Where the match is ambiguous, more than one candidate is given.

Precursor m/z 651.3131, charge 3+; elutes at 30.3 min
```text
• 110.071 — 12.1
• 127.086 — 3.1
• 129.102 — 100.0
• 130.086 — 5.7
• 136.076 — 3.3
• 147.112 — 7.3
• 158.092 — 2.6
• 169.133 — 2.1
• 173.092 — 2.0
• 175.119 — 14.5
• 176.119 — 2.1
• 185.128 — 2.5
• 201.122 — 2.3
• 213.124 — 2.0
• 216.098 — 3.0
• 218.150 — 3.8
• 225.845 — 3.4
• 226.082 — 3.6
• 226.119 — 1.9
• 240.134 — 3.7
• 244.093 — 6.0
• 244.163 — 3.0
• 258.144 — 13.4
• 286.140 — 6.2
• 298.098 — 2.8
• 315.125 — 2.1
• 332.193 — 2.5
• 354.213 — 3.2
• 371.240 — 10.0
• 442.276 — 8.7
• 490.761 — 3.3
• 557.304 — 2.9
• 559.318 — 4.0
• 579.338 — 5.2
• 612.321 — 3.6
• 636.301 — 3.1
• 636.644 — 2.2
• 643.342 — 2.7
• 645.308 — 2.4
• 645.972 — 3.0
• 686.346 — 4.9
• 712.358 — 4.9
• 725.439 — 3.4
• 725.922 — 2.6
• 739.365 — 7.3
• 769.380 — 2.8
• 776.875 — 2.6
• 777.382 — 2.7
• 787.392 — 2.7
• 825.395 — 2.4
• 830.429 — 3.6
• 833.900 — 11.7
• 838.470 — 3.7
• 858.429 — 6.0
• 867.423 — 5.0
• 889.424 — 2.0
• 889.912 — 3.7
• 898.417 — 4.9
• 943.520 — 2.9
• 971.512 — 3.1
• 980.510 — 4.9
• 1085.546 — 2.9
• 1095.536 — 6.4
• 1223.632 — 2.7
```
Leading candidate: (cam)-VENEAEKDLQC(cam)HAPVR (probable)
Modified residues: carbamidomethylation on the N-terminus and carbamidomethylation on C11
Calculated mass: 1950.9218 Da
Bonds covered: 13 of 15
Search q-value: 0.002
Protein match: Bromodomain-containing protein 7 (BRD7, Q9NPI1)
Position in protein: 97-112
Taxon: Homo sapiens
Neutral mass: 1950.917 Da
Order taken from the database: A5-E6, P14-V15
Identified fragments:
- 110.071: H immonium
- 129.102: a1
- 158.092: y1-NH3
- 175.119: y1
- 216.098: internal EN-CO
- 226.082: internal EN-H2O
- 244.093: internal EN
- 258.144: a2
- 286.140: b2
- 298.098: internal C(cam)H
- 354.213: y3-NH3
- 371.240: y3
- 442.276: y4
- 490.761: y8²⁺
- 579.338: y5
- 612.321: y10²⁺
- 645.308: precursor-H2O³⁺
- 712.358: y12²⁺
- 739.365: y6
- 776.875: y13²⁺
- 777.382: y13²⁺ 13C
- 825.395: y14-NH3²⁺
- 833.900: y14²⁺
- 867.423: y7
- 889.912: y15-NH3²⁺
- 898.417: y15²⁺
- 980.510: y8
- 1095.536: y9
- 1223.632: y10

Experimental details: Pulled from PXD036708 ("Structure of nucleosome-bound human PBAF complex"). Taxon: Homo sapiens. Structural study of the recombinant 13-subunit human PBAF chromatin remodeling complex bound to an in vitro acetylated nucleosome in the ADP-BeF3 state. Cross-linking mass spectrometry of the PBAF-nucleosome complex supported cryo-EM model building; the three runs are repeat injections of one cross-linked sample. Sample details: strain: Expi293F; material: purified recombinant PBAF complex bound to acetylated nucleosome; treatment: DSS cross-linking with ADP-BeF3. The protease used was trypsin. Fragmentation: HCD; instrument: Q Exactive.